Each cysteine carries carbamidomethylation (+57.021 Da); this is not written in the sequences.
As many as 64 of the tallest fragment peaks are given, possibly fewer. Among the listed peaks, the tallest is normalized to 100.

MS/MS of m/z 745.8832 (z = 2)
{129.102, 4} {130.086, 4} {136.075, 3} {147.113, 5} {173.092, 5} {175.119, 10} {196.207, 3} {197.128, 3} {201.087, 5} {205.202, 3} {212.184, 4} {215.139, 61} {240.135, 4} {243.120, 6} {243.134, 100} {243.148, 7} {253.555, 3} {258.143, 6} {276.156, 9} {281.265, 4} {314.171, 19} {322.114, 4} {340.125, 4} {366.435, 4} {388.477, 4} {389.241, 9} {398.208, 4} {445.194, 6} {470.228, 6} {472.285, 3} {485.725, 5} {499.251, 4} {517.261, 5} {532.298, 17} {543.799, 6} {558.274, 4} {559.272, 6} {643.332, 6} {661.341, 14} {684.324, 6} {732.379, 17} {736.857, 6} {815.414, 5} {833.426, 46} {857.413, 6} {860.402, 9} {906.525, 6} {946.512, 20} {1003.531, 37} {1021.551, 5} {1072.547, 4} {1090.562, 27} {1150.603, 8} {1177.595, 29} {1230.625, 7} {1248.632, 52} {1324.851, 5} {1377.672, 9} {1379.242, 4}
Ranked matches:
  IEASSGLTAEE[+14.0157]IEK (confidence 90%)
Mods: methylation on E11
Formula: C63H107N15O26
Precursor error: +0.5 ppm
Share of listed intensity explained: 77%
Bond coverage: 13 of 13
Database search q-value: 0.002
Protein: Chaperone protein DnaK (dnaK, A5FGL1)
Organism: Flavobacterium johnsoniae
Observed mass: 1489.752 Da
Residues whose order the peaks leave open: none
Matched peaks: 129.10 [y1-H2O]; 130.09 [y1-NH3]; 147.11 [y1]; 173.09 [internal-TA]; 201.09 [internal-EA]; 215.14 [a2]; 243.13 [b2]; 258.14 [y2-H2O]; 276.16 [y2]; 314.17 [b3]; 389.24 [y3]; 445.19 [internal-TAEE[+14.0157]]; 470.23 [b5-H2O]; 532.30 [y4]; 643.33 [y5-H2O]; 661.34 [y5]; 732.38 [y6]; 815.41 [y7-H2O]; 833.43 [y7]; 946.51 [y8]; 1003.53 [y9]; 1072.55 [y10-H2O]; 1090.56 [y10]; 1177.60 [y11]; 1230.63 [y12-H2O]; 1248.63 [y12]; 1377.67 [y13]

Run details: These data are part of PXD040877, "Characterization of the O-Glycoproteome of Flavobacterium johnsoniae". The origin of the sample is Flavobacterium johnsoniae UW101. Sample conditions: strain: UW101; extract: SDS-PAGE gel bands, trypsin digest. Protein digestion was performed with trypsin. Source instrument: Orbitrap Fusion Lumos.